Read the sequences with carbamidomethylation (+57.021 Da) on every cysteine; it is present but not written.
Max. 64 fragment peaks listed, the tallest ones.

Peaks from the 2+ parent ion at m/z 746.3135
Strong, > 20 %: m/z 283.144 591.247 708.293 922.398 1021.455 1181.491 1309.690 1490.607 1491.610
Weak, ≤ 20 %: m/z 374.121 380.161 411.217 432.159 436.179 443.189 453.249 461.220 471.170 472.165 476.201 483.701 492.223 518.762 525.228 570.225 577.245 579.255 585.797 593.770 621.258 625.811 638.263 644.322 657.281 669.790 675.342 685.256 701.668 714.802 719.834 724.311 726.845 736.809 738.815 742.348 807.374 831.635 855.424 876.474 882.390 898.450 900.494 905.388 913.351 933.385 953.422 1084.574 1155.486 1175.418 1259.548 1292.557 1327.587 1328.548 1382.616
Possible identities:
1. YFCVDVESTEDK | 99%
Formula: C64H94N14O25S | Precursor error: -7.4 ppm | Bond coverage: 8 of 11 | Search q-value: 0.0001 | Source protein: glutamine--tRNA ligase (PDIGIT_LOCUS4273, A0A9W4XJX8) | Species: Periconia digitata | Observed mass: 1490.612 Da | Order not fixed by the main ion series: T9-K12
Assigned peaks: [(283.144, "a2"), (471.170, "b3"), (492.223, "y4"), (570.225, "b4"), (579.255, "y5"), (591.247, "y10++"), (685.256, "b5"), (708.293, "y6"), (807.374, "y7"), (913.351, "b7"), (922.398, "y8"), (1021.455, "y9"), (1181.491, "y10"), (1328.548, "y11"), (1491.610, "precursor")]

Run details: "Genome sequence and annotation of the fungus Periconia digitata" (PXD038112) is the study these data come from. Sampled organism(s): Periconia digitata. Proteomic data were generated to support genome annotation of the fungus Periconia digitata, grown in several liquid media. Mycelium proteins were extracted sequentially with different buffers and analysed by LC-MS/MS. Recorded for this sample: strain: Y3 (CNCM I-4278); material: mycelium. Protease used: trypsin. Instrument for these spectra: timsTOF Pro.